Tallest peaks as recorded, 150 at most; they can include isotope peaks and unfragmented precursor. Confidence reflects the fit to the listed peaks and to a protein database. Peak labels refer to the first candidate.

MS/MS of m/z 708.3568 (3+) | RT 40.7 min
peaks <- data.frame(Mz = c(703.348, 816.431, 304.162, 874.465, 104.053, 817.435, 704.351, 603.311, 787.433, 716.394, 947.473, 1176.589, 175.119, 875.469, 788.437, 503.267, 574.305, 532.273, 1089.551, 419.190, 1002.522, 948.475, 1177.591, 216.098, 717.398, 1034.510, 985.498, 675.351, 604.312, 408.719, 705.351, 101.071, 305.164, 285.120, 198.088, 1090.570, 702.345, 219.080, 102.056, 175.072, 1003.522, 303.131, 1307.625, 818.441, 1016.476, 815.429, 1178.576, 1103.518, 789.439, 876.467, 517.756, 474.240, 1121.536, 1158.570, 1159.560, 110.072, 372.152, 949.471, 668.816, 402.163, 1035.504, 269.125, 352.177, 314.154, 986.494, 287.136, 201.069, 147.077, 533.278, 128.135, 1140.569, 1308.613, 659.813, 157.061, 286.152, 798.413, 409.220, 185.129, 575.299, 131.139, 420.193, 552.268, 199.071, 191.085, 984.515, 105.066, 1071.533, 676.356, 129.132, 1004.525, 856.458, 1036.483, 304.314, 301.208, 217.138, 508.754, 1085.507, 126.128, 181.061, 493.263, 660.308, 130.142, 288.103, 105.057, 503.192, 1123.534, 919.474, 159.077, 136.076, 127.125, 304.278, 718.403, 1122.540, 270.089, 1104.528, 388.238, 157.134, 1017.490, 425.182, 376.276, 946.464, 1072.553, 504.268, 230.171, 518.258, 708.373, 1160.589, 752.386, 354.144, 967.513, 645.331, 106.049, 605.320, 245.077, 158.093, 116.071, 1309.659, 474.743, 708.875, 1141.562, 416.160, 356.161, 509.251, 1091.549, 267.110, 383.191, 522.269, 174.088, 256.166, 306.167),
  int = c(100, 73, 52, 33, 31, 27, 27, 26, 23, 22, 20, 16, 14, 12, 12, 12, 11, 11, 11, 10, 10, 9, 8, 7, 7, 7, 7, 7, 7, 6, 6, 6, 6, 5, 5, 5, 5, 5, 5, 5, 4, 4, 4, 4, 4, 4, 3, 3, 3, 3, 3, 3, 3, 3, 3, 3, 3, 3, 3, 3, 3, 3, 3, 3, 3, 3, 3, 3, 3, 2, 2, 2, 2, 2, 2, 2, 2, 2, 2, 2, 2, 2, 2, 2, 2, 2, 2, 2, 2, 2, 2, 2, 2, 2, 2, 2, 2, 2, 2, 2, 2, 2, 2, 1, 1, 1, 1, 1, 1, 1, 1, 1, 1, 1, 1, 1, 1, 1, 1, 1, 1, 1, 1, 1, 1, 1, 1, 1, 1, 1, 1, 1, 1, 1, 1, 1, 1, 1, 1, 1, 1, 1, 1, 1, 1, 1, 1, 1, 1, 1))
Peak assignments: 175.119 y1+ | 304.162 y2+ | 419.190 y3+ | 532.273 y4+ | 603.311 y5+ | 716.394 y6+ | 787.433 y7+ | 874.465 y8+ | 1002.522 y9+ | 1089.551 y10+ | 1176.589 y11+ | 1307.625 y12+ | 301.208 b1+ | 388.238 b2+ | 503.267 b3+ | 574.305 b4+ | 703.348 b5+ | 816.431 b6+ | 947.473 b7+ | 1034.510 b8+ | 1121.536 b9+ | 158.093 y1-NH3+ | 286.152 y2-H2O+ | 287.136 y2-NH3+ | 402.163 y3-NH3+ | 856.458 y8-H2O+ | 984.515 y9-H2O+ | 985.498 y9-NH3+ | 1158.570 y11-H2O+ | 1103.518 b9-H2O+ | 675.351 a5+ | 788.437 a6+ | 919.474 a7+ | 147.077 internal-SS-CO | 157.061 internal-SS-H2O | 157.134 internal-AL-CO | 159.077 internal-SA | 175.072 internal-SS | 185.129 internal-AL | 191.085 internal-MS-CO | 198.088 internal-SQ-H2O | 201.069 internal-MS-H2O | 216.098 internal-SQ | 219.080 internal-MS | 245.077 internal-DE | 256.166 internal-ALA | 285.120 internal-SSQ-H2O | 303.131 internal-SSQ | 101.071 immonium Q | 102.056 immonium E | 104.053 immonium M | 230.171 whole tag | 126.128 reporter ion | 127.125 reporter ion | 128.135 reporter ion | 129.132 reporter ion | 130.142 reporter ion | 131.139 reporter ion | 105.057 immonium M M+1 | 305.164 y2+ M+1 | 306.167 y2+ M+2 | 420.193 y3+ M+1 | 504.268 b3+ M+1 | 533.278 y4+ M+1 | 604.312 y5+ M+1 | 605.320 y5+ M+2 | 676.356 a5+ M+1 | 704.351 b5+ M+1 | 705.351 b5+ M+2 | 717.398 y6+ M+1 | 718.403 y6+ M+2 | 789.439 a6+ M+1 | 817.435 b6+ M+1 | 818.441 b6+ M+2 | 875.469 y8+ M+1 | 876.467 y8+ M+2 | 948.475 b7+ M+1 | 949.471 b7+ M+2 | 986.494 y9-NH3+ M+1 | 1003.522 y9+ M+1 | 1004.525 y9+ M+2 | 1104.528 b9-H2O+ M+1 | 1122.540 b9+ M+1 | 1123.534 b9+ M+2 | 1177.591 y11+ M+1
First choice: (+229.16)-ASDAEIMSSQSALALDER
Estimated probability: 99%
PTMs: a TMT 6/10/11-plex tag on the N-terminus
Elemental formula: C84[13C]4H148N23[15N]O34S
Precursor error: +3.3 ppm
Intensity explained: 86%
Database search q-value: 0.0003
Protein: Microtubule-associated protein 1B (Map1b, P15205)
Residues: 1470-1487
Organism: Rattus norvegicus
Precursor neutral mass: 2122.049 Da
Residues whose order the peaks leave open: none

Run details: Taxon: Rattus norvegicus. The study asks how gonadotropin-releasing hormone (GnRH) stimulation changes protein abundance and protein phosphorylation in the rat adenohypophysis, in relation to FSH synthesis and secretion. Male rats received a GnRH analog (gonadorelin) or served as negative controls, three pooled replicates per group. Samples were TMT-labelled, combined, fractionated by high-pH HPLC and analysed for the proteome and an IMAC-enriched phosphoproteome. Experimental condition: material: adenohypophysis; multiplexed conditions: negative control and GnRH (gonadorelin) treated. Protease for the digest: trypsin. Spectra were recorded on Q Exactive HF using HCD fragmentation.